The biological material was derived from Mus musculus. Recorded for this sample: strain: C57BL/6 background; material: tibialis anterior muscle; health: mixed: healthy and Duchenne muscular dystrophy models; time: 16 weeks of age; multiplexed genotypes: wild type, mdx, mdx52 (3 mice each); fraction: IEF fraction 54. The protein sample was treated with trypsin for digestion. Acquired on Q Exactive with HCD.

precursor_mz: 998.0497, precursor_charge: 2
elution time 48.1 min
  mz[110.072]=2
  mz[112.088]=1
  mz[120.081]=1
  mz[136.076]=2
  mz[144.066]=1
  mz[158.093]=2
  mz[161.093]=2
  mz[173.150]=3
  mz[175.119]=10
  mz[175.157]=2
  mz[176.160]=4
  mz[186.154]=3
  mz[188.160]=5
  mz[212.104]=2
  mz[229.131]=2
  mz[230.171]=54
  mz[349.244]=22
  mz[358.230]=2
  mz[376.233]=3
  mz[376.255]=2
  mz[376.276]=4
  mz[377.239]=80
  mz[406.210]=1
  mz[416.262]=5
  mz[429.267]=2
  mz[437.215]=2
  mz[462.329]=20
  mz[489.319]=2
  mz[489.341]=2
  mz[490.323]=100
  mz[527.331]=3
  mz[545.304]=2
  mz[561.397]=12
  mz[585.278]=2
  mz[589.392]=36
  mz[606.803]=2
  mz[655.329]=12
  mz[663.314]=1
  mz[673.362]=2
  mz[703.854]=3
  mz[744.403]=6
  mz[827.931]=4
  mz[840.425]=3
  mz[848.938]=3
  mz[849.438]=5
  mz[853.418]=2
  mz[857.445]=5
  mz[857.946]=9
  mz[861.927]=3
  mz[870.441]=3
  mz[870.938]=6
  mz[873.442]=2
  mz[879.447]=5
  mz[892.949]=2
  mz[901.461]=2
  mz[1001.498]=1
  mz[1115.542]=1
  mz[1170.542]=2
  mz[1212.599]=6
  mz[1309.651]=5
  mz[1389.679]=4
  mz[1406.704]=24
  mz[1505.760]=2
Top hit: [+229.1629]-FLVPPPNQEAQEAVAR
ID confidence: very high, 99%
Also possible: none
Mods: a TMT 6/10/11-plex tag on the N-terminus; Elemental formula: C87[13C]4H144N23[15N]O26; Intensity explained: 81%; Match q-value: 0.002; Species: Mus musculus; Observed mass: 1994.085 Da; Termini: one end was not made by the enzyme; Residues the ladder does not order: A13-A15
Interpreted peaks:
b2 490.323
b1 377.239
whole tag 230.171
b3 589.392
y13 1406.704
a1 349.244
a2 462.329
a3 561.397
y12(2+) 655.329
y1 175.119
y7 744.403
y11 1212.599
y12 1309.651
y4 416.262
y13-NH3 1389.679
y13(2+) 703.854
internal PN 212.104
y14 1505.760
y1-NH3 158.093
y6 673.362
y11(2+) 606.803
y5 545.304
internal PPNQ 437.215
y2-NH3 229.131
y8 873.442
internal PPPN 406.210
y10 1115.542
y9 1001.498
imm(R-NH3) 112.088
internal PPPNQE 663.314
imm(F) 120.081